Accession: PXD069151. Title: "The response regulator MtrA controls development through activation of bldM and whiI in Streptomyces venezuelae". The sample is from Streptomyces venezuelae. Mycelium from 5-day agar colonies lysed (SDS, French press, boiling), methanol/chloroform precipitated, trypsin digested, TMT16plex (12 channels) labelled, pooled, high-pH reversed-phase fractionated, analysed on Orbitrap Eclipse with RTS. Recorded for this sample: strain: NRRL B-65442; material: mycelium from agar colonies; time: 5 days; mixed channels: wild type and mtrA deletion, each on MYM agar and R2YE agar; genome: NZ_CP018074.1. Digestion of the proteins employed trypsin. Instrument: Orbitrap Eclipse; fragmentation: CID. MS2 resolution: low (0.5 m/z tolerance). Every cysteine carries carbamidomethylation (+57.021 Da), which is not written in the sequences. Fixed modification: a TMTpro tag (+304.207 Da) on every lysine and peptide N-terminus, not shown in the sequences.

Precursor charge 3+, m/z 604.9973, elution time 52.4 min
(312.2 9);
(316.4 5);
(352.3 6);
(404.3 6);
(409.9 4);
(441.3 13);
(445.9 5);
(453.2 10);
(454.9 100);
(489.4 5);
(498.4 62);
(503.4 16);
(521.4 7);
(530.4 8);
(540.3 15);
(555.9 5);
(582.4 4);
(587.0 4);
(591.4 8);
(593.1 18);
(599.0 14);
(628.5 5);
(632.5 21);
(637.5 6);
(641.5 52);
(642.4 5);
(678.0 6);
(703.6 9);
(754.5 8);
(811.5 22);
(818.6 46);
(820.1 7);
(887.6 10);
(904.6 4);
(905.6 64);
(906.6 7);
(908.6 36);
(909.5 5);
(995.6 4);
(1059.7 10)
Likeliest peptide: VVEADSPGITVEHR
Certainty: 99%
Not ruled out: none in contention
Calculated monoisotopic mass: 1811.9702 Da | Share of listed intensity explained: 94% | Backbone bonds with an ion: 13 of 13 | Precursor neutral mass: 1811.970 Da | Cleavage: one end was not made by the enzyme | Residues whose order the peaks leave open: none
Matched peaks: y2+ (312.2), b1+ (404.3), y3+ (441.3), y8-H2O++ (445.9), b6++ (453.2), y8++ (454.9), y9-H2O++ (489.4), y9++ (498.4), b2+ (503.4), b8-H2O++ (521.4), b8++ (530.4), y4+ (540.3), y10++ (555.9), y11-H2O++ (582.4), b9++ (587.0), y11++ (591.4), parent-H2O+++ (599.0), b10-H2O++ (628.5), b3+ (632.5), b10++ (637.5), y5+ (641.5), y5+ iso1 (642.4), b11-H2O++ (678.0), b4+ (703.6), y6+ (754.5), y7+ (811.5), b5+ (818.6), b13++ (820.1), b6-H2O+ (887.6), b6+ (905.6), b6+ iso1 (906.6), y8+ (908.6), y8+ iso1 (909.5), y9+ (995.6), b8+ (1059.7)